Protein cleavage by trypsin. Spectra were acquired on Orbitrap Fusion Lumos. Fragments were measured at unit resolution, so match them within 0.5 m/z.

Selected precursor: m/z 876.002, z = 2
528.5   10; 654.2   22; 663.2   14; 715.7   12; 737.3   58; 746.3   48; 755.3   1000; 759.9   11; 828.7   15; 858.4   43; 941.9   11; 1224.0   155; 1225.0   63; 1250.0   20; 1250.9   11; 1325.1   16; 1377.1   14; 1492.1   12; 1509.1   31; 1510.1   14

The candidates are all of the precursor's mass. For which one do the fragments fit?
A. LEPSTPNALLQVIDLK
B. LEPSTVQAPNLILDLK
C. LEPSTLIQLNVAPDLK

The answer is LEPSTPNALLQVIDLK, option A. The number of matched b and y ions is 11 for A, 9 for B and 8 for C.

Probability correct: 0.99
Assigned peaks: {"y6": 715.7, "y7": 828.7, "y11": 1224.0, "y14": 1509.1, "y14++": 755.3, "b5": 528.5, "b13": 1377.1, "y12-H2O++": 654.2, "y14-H2O++": 746.3, "y11 isotope": 1225.0, "y14 isotope": 1510.1}